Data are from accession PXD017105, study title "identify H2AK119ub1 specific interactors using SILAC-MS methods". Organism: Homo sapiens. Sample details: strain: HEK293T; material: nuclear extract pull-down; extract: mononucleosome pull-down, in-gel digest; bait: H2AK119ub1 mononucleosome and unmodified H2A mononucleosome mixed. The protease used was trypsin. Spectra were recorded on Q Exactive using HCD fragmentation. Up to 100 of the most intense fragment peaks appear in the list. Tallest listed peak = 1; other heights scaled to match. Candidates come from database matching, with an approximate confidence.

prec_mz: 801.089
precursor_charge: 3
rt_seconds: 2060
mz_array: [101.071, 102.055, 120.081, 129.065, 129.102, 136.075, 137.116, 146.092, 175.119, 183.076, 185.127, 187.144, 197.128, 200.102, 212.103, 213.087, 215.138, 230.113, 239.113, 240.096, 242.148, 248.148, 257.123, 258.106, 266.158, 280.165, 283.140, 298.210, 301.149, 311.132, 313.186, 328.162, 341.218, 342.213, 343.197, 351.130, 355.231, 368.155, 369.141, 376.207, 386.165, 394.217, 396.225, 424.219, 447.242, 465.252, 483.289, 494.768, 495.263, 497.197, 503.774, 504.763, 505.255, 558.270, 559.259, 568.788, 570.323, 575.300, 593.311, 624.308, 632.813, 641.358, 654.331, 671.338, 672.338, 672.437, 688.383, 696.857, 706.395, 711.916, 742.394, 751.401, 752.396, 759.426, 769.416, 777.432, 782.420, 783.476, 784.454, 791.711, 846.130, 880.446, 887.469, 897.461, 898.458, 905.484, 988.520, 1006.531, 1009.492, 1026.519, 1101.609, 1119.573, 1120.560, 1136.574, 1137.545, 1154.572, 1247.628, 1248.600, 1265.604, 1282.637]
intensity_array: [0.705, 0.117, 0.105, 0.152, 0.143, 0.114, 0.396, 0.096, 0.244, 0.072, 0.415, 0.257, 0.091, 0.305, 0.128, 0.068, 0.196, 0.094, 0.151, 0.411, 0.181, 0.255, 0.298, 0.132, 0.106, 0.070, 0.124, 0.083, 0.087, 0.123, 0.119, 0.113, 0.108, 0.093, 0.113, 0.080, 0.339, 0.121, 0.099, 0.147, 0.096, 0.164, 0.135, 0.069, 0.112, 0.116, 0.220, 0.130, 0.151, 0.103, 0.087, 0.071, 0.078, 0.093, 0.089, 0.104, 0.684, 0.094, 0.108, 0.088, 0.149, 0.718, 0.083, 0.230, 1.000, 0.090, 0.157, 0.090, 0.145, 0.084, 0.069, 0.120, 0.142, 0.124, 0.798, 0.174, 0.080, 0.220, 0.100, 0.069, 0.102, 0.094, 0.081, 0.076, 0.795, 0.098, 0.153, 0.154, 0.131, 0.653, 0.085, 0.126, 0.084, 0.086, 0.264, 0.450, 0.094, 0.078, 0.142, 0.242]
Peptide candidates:
1. EK(+8)QAQLAQTLQQQEQASQGLR(+10) (near certain)
PTMs: a heavy SILAC label on K2 and a heavy SILAC label on R21; Bond coverage: 19 of 20; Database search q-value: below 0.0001; Taxon: Homo sapiens; Measured neutral mass: 2400.245 Da
Peaks accounted for: 101.071: immonium Q | 102.055: a1 | 185.127: y1 | 187.144: int. TL-CO | 197.128: int. TL-H2O | 200.102: int. QA | 212.103: int. QT-H2O | 215.138: int. TL | 230.113: int. QT | 240.096: int. QE-H2O | 242.148: y4++ | 248.148: b2-H2O | 257.123: int. QQ | 258.106: int. QE | 266.158: b2 | 283.140: int. AQT-H2O | 298.210: y2 | 301.149: int. AQT | 313.186: int. AQL | 328.162: int. QAQ | 343.197: int. QTL | 355.231: y3 | 368.155: int. QQE-H2O | 376.207: b3-H2O | 386.165: int. QQE | 394.217: b3 | 447.242: b4-H2O | 465.252: b4 | 483.289: y4 | 494.768: b9-H2O++ | 495.263: b9-NH3++ | 503.774: b9++ | 505.255: y9-NH3++ | 568.788: y10-H2O++ | 570.323: y5 | 575.300: b5-H2O | 593.311: b5 | 632.813: y11-H2O++ | 641.358: y6 | 706.395: b6 | 751.401: y7-H2O | 752.396: b13++ | 759.426: b7-H2O | 769.416: y7 | 777.432: b7 | 880.446: y8-H2O | 898.458: y8 | 905.484: b8 | 988.520: b9-H2O | 1006.531: b9 | 1009.492: y9-NH3 | 1026.519: y9 | 1101.609: b10-H2O | 1136.574: y10-H2O | 1137.545: y10-NH3 | 1154.572: y10 | 1265.604: y11-NH3 | 1282.637: y11